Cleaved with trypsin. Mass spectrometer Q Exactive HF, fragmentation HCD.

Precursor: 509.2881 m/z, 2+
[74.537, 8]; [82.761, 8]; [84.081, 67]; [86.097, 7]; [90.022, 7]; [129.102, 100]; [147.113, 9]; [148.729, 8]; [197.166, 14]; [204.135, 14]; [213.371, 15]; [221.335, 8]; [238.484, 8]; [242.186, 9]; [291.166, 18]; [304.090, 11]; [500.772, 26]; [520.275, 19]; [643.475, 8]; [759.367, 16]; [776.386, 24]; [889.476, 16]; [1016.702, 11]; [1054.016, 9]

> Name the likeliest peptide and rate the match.
- KIQQSAASGK (99%)

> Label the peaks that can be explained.
129.102	y1-H2O
84.081	imm(K-NH3)
500.772	p-NH3++
776.386	y8
520.275	y6
291.166	y3
889.476	y9
759.367	y8-NH3
204.135	y2
242.186	b2
147.113	y1
86.097	imm(L/I)

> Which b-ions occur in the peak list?
b2.

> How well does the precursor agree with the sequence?
The calculated value is m/z 509.2880, and the resulting error is +0.2 ppm.

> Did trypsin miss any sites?
The sequence shows 1: after K1.